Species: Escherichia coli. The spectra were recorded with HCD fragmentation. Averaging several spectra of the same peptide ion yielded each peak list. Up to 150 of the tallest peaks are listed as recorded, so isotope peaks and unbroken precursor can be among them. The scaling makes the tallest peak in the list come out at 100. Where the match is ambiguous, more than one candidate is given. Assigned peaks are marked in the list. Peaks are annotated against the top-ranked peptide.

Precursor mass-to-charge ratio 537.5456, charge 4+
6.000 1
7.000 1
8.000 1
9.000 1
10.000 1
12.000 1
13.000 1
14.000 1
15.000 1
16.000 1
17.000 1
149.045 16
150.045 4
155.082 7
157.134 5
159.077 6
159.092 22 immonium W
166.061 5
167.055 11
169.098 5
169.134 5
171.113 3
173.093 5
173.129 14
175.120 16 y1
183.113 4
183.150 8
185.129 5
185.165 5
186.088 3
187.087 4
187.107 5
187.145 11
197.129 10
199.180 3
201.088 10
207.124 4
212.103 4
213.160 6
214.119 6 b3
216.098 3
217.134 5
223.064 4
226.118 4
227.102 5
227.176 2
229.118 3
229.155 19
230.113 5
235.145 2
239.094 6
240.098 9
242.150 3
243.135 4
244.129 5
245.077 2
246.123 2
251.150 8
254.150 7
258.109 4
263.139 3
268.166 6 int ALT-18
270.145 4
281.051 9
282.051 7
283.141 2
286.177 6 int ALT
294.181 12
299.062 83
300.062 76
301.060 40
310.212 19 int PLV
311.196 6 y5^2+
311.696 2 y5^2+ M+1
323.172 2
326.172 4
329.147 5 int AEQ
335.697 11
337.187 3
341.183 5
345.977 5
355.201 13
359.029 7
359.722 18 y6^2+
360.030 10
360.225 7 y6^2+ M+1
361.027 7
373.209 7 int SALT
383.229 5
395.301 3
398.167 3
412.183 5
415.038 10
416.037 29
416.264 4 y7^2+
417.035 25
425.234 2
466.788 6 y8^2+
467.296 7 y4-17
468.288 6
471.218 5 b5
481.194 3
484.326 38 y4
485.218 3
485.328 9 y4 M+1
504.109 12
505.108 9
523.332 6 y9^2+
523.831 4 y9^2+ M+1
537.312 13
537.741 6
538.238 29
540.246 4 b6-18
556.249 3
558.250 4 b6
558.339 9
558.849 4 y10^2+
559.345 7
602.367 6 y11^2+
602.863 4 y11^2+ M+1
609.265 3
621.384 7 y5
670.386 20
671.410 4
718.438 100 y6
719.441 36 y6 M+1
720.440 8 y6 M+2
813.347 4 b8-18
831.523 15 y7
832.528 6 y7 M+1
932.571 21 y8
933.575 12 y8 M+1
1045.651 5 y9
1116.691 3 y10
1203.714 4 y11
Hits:
- AAAEQSWSLSALTLPHPLVR (99%)
Chemical formula: C97H155N27O28
Calculated mass: 2146.1535 Da
Cleavages seen: 12 of 19
From protein: Ribosomal RNA large subunit methyltransferase H (rlmH, P0A8I8)
Residues: 114-133
Protein's organism: Escherichia coli
Order not fixed by the main ion series: E4-Q5, W7-L9, P17-V19